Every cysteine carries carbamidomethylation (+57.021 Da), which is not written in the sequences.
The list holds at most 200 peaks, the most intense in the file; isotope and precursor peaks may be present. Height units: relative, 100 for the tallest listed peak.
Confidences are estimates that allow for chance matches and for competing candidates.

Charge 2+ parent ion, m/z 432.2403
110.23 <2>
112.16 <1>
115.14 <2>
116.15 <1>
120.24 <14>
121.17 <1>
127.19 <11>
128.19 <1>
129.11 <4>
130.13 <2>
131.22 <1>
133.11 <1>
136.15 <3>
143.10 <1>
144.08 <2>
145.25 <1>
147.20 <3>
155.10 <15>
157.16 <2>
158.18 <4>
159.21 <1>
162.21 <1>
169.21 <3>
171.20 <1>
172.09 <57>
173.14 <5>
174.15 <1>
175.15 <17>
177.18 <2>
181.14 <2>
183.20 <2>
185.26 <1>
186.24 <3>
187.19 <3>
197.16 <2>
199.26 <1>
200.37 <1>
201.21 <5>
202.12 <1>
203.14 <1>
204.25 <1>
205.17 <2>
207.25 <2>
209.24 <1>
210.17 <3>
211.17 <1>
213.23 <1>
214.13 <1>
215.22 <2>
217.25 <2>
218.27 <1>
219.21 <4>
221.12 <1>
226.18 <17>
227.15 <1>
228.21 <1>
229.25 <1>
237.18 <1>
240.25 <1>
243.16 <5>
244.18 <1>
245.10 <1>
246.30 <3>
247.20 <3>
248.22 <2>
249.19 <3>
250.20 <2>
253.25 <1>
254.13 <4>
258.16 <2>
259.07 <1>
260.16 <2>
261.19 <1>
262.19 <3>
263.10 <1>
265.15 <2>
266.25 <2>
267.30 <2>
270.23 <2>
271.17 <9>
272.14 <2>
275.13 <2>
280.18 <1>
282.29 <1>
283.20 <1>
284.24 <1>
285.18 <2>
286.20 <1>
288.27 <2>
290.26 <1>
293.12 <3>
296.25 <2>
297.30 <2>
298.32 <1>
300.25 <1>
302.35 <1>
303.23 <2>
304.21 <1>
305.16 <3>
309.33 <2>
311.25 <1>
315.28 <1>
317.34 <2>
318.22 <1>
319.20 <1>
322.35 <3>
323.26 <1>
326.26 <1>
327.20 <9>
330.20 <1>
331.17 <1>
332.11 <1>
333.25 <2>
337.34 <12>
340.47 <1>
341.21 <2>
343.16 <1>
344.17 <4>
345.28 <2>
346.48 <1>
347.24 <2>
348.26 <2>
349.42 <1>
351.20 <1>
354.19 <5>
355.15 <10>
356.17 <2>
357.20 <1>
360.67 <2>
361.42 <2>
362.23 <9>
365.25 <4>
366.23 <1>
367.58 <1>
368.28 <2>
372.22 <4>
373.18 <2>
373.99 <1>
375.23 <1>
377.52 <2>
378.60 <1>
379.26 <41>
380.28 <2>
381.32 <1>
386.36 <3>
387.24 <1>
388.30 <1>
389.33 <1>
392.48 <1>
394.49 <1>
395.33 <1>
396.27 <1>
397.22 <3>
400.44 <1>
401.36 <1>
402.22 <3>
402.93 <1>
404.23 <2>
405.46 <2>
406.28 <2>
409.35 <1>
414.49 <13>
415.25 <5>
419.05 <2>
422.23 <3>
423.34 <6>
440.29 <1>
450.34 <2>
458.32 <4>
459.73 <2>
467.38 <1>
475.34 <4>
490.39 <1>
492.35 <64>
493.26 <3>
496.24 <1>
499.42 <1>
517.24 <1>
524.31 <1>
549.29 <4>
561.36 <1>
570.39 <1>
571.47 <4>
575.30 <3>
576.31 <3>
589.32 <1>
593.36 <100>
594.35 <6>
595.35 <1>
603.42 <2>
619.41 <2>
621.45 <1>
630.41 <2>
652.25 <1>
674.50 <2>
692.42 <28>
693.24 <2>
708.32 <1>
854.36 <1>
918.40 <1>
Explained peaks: 120.24 imm. F; 144.08 a2; 155.10 b2-17; 157.16 y1-18; 172.09 b2; 175.15 y1; 243.16 a3; 254.13 b3-17; 271.17 b3; 305.16 y2-17; 322.35 y2; 344.17 a4; 354.19 b4-18; 355.15 b4-17; 356.17 b4-17 M+1; 362.23 y3-17; 372.22 b4; 379.26 y3; 380.28 y3 M+1; 475.34 y4-17; 492.35 y4; 493.26 y4 M+1; 593.36 y5; 594.35 y5 M+1; 674.50 y6-18; 692.42 y6; 693.24 y6 M+1
Putative IDs:
1) GNVTLGFR | 99%
Mods: none
Calculated mass: 862.4661 Da
Precursor mass error: -0.1 ppm
Share of listed intensity explained: 53%
Backbone bonds with an ion: 6 of 7
Order not shown by the fragments: G1-N2

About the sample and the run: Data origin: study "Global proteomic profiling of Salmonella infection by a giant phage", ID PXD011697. The specimen is from Salmonella phage SPN3US. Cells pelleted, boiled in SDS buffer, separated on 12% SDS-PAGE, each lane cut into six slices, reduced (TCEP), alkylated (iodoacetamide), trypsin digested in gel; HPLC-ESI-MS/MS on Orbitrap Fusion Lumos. The sample: material: cells; medium: M9CA medium with glucose. Digestion of the proteins employed trypsin. Note that the instrument was Orbitrap Fusion Lumos. Fragment tolerance: 0.5 m/z.